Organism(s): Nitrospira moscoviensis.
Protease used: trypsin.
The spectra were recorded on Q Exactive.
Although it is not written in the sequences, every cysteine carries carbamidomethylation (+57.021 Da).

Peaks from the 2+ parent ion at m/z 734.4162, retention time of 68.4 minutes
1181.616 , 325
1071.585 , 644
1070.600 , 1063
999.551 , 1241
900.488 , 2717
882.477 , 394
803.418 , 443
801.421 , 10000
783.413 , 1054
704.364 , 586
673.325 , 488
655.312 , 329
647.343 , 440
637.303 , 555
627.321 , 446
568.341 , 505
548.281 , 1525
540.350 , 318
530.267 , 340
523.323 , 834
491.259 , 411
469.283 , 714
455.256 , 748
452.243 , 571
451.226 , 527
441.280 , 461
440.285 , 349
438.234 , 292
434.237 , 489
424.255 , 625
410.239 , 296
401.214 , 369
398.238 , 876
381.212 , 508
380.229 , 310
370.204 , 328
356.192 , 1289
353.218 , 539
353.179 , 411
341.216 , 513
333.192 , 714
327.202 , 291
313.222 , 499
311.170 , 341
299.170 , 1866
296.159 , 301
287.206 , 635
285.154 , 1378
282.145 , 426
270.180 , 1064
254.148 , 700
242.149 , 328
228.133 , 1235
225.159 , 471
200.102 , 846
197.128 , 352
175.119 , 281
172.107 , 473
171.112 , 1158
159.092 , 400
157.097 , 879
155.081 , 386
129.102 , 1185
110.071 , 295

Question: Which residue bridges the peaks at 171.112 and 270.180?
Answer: The match is valine (V): gap 99.068, residue mass 99.068.

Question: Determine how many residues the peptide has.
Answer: Length: 15 residues.

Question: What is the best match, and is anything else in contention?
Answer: LGVQAVVPGVGGTWK - 99%

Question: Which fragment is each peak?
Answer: 129.102 = y1-H2O | 155.081 = int(PG) | 157.097 = int(GV) | 159.092 = immonium W | 171.112 = b2 | 172.107 = int(QA-CO) | 197.128 = int(VP) | 200.102 = int(QA) | 228.133 = int(VQ) | 254.148 = int(VPG) | 270.180 = b3 | 285.154 = int(GVQ) | 299.170 = int(VQA) | 311.170 = int(PGVG) | 333.192 = y2 | 353.218 = int(VVPG) | 356.192 = int(GVQA) | 380.229 = b4-H2O | 381.212 = b4-NH3 | 398.238 = b4 | 401.214 = y8++ | 434.237 = y3 | 452.243 = b5-NH3 | 491.259 = y4 | 530.267 = y5-H2O | 540.350 = a6 | 548.281 = y5 | 568.341 = b6 | 647.343 = y6 | 704.364 = y7 | 783.413 = y8-H2O | 801.421 = y8 | 882.477 = y9-H2O | 900.488 = y9 | 999.551 = y10 | 1070.600 = y11 | 1181.616 = y12-NH3

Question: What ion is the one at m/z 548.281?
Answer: At m/z 548.281: y5, corresponding to the last 5 residues (GGTWK), charge 1+.

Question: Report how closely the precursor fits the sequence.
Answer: Expected m/z 734.4196; deviation -4.6 ppm.

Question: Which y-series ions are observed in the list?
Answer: y2, y3, y4, y5, y6, y7, y8, y9, y10 and y11.

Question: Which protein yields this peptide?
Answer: histidine kinase (NITMOv2_2703, A0A0K2GE31), residues 467 to 481.